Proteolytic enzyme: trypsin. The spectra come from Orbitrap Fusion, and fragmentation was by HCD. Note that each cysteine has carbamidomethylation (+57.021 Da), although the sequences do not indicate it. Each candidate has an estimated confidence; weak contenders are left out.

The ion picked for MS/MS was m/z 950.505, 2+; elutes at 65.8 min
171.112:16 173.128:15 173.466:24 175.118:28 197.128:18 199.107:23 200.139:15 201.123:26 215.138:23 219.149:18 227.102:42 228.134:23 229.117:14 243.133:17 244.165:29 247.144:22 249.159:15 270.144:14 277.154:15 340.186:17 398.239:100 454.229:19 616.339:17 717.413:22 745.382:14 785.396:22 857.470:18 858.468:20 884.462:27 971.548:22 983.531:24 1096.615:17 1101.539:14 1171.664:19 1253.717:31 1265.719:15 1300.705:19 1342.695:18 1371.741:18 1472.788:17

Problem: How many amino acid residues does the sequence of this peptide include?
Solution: Peptide length = 19 residues.

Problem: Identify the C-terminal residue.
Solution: Arginine, symbol R.

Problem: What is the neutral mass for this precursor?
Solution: In daltons, 1898.995, from (m/z − 1.00728) × 2.

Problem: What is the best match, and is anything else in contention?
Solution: TPAGTTAETVLLEGADVVR, very high

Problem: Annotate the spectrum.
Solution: 171.112 (a2), 175.118 (y1), 199.107 (b2), 270.144 (b3), 616.339 (y6), 745.382 (y7), 858.468 (y8), 971.548 (y9), 1171.664 (y11), 1300.705 (y12), 1371.741 (y13), 1472.788 (y14)

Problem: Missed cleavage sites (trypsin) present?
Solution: No, none.